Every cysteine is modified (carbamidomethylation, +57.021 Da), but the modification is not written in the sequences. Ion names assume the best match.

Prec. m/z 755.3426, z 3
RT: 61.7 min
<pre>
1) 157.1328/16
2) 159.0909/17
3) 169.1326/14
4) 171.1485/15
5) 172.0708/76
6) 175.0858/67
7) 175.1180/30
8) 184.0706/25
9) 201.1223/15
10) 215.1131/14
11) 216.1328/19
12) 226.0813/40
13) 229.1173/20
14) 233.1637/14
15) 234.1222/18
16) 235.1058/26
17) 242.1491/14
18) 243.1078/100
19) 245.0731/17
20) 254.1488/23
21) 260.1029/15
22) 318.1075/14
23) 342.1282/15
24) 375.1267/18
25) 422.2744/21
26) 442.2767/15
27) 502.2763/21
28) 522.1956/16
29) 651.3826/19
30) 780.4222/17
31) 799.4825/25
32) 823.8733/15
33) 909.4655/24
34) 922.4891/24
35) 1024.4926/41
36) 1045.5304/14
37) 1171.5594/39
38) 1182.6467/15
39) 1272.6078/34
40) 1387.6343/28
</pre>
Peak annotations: 243.1078 b3 | 172.0708 b2 | 1024.4926 y8 | 226.0813 b3-NH3 | 1171.5594 y9 | 1272.6078 y10 | 1387.6343 y11 | 909.4655 y7 | 422.2744 y3 | 229.1173 int(ID) | 651.3826 y5 | 375.1267 int(GW(+15.99)D) | 780.4222 y6 | 159.0909 immonium W | 522.1956 int(DFGW(+15.99)) | 201.1223 int(ID-CO) | 260.1029 int(GW(+15.99)) | 823.8733 y13(2+) | 215.1131 a3 | 318.1075 int(W(+15.99)D) | 242.1491 int(GAI)
Best candidate: NGAIDFGW(+15.99)DTFDEETQFKK - 70%
Neutral mass: 2263.006 Da

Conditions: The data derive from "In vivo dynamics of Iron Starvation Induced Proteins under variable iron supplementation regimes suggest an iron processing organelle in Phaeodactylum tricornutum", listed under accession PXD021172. Source organism: Phaeodactylum tricornutum. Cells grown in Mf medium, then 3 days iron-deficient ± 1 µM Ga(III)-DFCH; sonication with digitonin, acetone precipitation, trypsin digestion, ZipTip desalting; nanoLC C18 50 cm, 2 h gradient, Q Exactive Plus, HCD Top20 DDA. The sample: material: cells. Enzyme used for proteolysis: trypsin. The spectra were recorded on Q Exactive Plus.